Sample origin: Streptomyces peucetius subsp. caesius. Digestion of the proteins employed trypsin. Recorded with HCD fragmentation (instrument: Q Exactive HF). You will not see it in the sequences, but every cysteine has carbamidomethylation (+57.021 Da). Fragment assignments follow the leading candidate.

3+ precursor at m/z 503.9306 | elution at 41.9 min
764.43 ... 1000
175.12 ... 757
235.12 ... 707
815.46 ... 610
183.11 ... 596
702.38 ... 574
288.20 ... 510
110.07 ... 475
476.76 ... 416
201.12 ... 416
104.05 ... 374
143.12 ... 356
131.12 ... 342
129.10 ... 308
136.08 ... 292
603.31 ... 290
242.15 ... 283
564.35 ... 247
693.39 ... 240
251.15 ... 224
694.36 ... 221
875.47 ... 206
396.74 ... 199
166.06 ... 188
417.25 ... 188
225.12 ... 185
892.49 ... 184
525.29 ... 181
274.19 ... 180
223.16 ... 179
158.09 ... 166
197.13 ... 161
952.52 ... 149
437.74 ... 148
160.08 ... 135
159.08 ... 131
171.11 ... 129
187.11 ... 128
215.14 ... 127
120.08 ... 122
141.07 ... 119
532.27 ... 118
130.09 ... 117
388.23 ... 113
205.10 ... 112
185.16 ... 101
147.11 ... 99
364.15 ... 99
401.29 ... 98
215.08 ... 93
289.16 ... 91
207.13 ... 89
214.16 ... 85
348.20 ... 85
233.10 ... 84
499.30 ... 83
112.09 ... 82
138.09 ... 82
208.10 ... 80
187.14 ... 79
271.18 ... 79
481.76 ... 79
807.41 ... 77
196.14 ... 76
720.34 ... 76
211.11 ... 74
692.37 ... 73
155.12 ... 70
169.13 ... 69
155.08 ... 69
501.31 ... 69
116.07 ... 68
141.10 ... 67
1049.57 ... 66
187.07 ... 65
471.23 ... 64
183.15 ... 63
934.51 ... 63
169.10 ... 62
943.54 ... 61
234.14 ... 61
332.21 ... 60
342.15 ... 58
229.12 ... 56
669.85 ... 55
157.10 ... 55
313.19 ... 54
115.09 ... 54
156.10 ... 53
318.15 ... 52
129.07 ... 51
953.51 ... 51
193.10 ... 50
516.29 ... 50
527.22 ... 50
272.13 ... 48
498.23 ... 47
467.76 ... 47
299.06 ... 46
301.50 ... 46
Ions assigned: 175.12 y1 +R; 288.20 y2 +I; 417.25 y3 +E; 532.27 y4 +D; 603.31 y5 +A; 702.38 y6 +V; 815.46 y7 +L; 952.52 y8 +H; 476.76 y8^2; 1049.57 y9 +P; 525.29 y9^2; 229.12 b2 +EV; 158.09 y1-NH3; 271.18 y2-NH3; 934.51 y8-H2O; 467.76 y8-H2O^2; 516.29 y9-H2O^2; 211.11 b2-H2O; 342.15 b3-H2O; 201.12 a2; 348.20 int. PHL; 104.05 immonium M; 110.07 immonium H; 112.09 immonium R-NH3
Likeliest peptide: EVMTPHLVADEIR
Chance of being right: 99%
Formula: C65H108N18O21S; Calculated mass: 1508.7657 Da; From protein: Lysine--tRNA ligase (lysS, A0ABY6I9K9); Residues: 53-65; Protein's organism: Streptomyces peucetius; Measured neutral mass: 1508.770 Da; Order not fixed by the main ion series: E1-V2, M3-T4
Likely also present: IQAEYLLR/2 at m/z 503.29, with 242.15 b2; 313.19 b3; 401.29 y3; 564.35 y4; 693.39 y5; 764.43 y6; 892.49 y7